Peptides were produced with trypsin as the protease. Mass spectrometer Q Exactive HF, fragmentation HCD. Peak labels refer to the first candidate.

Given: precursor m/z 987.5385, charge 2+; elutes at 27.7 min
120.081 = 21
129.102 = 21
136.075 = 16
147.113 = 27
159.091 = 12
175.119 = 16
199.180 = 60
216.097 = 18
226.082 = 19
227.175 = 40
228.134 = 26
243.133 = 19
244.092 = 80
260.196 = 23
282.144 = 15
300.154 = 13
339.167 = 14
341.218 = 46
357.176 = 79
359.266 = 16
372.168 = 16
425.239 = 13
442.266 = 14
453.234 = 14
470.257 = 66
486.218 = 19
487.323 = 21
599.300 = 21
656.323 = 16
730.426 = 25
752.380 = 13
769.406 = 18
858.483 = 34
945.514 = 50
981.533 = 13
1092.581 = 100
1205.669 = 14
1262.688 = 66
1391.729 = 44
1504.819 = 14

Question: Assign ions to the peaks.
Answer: 120.08 -> imm(F), 129.10 -> y1-18, 147.11 -> y1, 159.09 -> imm(W), 199.18 -> a2, 216.10 -> int. SGA, 226.08 -> int. NE-18, 227.18 -> b2, 228.13 -> int. IN, 243.13 -> int. EL, 244.09 -> int. NE, 260.20 -> y2, 282.14 -> int. LEG-18, 300.15 -> int. LEG, 339.17 -> int. INE-18, 341.22 -> b3, 357.18 -> int. INE, 359.27 -> y3, 372.17 -> int. GWQ, 442.27 -> a4, 453.23 -> b4-17, 470.26 -> b4, 486.22 -> int. NELE, 487.32 -> y4, 730.43 -> y6, 752.38 -> b7-17, 769.41 -> b7, 858.48 -> y8, 945.51 -> y9, 1092.58 -> y10, 1205.67 -> y11, 1262.69 -> y12, 1391.73 -> y13, 1504.82 -> y14

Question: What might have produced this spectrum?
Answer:
#1 IINELEGIFSGAGWQVLK (0.99)

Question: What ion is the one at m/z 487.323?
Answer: Ion: y4. m/z: 487.323. Corresponds to the last 4 residues (QVLK), charge 1+.